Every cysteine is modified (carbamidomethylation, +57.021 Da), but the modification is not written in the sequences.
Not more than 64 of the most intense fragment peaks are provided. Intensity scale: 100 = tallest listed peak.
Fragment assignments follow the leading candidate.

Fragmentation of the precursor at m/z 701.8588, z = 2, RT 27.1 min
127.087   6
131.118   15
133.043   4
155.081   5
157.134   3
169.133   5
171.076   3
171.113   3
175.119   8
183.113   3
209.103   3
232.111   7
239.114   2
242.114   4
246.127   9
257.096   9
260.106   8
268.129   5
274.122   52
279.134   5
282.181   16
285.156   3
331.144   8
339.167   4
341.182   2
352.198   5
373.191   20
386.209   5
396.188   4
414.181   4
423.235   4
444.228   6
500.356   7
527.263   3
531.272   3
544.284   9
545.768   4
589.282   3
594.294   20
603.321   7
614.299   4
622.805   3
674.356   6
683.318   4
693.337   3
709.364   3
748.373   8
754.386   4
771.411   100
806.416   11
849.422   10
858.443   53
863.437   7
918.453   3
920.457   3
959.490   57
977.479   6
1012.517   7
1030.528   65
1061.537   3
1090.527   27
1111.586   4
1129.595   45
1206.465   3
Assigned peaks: [(175.119, "y1"), (603.321, "y6"), (674.356, "y7"), (771.411, "y8"), (386.209, "y8++"), (858.443, "y9"), (959.490, "y10"), (1030.528, "y11"), (1129.595, "y12"), (274.122, "b2"), (373.191, "b3"), (444.228, "b4"), (754.386, "y8-NH3"), (1012.517, "y11-H2O"), (1111.586, "y12-H2O"), (527.263, "b5-H2O"), (614.299, "b6-H2O"), (246.127, "a2"), (171.113, "internal VA"), (232.111, "internal CV-CO"), (260.106, "internal CV"), (331.144, "internal CVA"), (133.043, "immonium C(cam)")]
Peptide: LCVATSPAGTAQAR
Chance of being right: 99%
Not ruled out: none
Theoretical neutral mass: 1401.7034 Da; Precursor error: -0.3 ppm; Intensity explained: 66%; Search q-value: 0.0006; Source protein: Basement membrane-specific heparan sulfate proteoglycan core protein (HSPG2, P98160); Species: Homo sapiens; Precursor neutral mass: 1401.703 Da; Peptide ends: one end was not made by the enzyme

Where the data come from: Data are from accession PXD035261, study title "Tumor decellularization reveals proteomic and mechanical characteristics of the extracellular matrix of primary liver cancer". In terms of species, the sample is from Homo sapiens. Enzymatic digestion was performed using trypsin. Note that the data were acquired on Orbitrap Fusion Lumos with HCD fragmentation.